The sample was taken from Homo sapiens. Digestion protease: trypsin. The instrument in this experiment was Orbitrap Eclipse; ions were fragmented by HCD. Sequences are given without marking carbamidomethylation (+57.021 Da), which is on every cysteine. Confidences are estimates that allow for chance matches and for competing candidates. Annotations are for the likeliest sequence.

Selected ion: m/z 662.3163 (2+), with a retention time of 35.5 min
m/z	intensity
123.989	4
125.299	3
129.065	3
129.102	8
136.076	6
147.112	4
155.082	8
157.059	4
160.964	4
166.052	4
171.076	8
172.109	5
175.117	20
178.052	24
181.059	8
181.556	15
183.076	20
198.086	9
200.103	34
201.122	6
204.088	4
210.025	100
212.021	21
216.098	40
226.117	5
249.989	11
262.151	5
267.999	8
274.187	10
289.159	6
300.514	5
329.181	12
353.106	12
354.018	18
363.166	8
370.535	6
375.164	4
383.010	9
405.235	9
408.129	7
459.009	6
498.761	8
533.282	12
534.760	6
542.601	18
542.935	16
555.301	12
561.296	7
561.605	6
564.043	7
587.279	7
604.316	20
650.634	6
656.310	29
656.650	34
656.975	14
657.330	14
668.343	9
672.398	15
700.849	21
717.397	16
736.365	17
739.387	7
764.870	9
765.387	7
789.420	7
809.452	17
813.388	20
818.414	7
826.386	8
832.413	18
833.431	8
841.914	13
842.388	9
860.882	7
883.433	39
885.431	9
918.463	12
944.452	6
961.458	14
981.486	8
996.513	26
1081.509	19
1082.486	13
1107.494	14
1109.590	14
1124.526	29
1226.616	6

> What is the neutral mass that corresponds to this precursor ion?
Evaluating 2 × (m/z − 1.00728) gives 1322.618 Da.

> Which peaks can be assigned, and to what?
- 175.117: y1 +R
- 262.151: y2 +S
- 533.282: y4 +NR(+0.98)
- 604.316: y5 +A
- 717.397: y6 +I
- 832.413: y7 +D
- 961.458: y8 +E
- 1124.526: y9 +Y
- 200.103: b2 +AQ
- 363.166: b3 +Y
- 587.279: y5-NH3
- 944.452: y8-NH3
- 1107.494: y9-NH3
- 183.076: b2-NH3
- 172.109: a2
- 136.076: imm Y

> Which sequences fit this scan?
AQYEDIANR(+0.98)SR, 0.98

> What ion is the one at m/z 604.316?
Peak m/z 604.316 -> y5: the last 5 residues (ANRSR), charge 1+.